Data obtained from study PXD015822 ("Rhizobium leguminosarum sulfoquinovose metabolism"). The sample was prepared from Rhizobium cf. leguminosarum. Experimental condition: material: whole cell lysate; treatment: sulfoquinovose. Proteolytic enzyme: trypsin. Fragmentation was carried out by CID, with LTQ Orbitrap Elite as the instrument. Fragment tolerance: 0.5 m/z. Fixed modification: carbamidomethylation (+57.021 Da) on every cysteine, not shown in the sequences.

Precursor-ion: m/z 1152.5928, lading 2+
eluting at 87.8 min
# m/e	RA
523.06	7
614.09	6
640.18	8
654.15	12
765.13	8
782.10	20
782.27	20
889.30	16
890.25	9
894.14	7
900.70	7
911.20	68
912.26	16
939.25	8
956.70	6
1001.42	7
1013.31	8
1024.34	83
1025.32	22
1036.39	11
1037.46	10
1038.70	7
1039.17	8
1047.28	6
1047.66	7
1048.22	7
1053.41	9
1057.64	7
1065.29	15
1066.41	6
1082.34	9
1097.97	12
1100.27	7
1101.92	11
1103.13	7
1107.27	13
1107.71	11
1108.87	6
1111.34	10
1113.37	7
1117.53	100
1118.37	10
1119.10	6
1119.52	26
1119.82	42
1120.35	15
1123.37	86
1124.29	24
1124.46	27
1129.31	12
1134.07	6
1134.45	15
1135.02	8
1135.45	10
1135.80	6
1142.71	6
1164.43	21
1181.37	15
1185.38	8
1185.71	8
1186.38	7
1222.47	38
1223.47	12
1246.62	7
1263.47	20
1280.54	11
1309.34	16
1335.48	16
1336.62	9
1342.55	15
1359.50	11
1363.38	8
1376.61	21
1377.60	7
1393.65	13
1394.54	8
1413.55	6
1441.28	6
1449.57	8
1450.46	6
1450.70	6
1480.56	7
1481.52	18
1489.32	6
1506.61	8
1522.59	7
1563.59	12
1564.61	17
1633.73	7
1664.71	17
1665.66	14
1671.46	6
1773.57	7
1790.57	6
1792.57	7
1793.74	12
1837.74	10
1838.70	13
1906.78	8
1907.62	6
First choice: GGGILNQTNNLVVIEQMNYAR
Confidence in the match: 0.99
PTMs: none
Mass error: +0.8 ppm
Share of listed intensity explained: 47%
Bond coverage: 12 of 20
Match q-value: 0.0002
Interpreted peaks: 523.06 y4 | 654.15 y5 | 782.10 y6 | 911.20 y7 | 1024.34 y8 | 1123.37 y9 | 1222.47 y10 | 1335.48 y11 | 1449.57 y12 | 1563.59 y13 | 1664.71 y14 | 1906.78 y16 | 640.18 b7 | 1082.34 b11 | 1181.37 b12 | 1280.54 b13 | 1393.65 b14 | 1522.59 b15 | 765.13 y6-NH3 | 894.14 y7-NH3 | 1065.29 b11-NH3 | 1164.43 b12-NH3 | 1263.47 b13-NH3 | 1376.61 b14-NH3 | 1633.73 b16-NH3 | 912.26 y7 isotope | 1025.32 y8 isotope | 1066.41 b11-NH3 isotope | 1124.29 y9 isotope | 1223.47 y10 isotope | 1336.62 y11 isotope | 1377.60 b14-NH3 isotope | 1394.54 b14 isotope | 1450.46 y12 isotope | 1665.66 y14 isotope | 1907.62 y16 isotope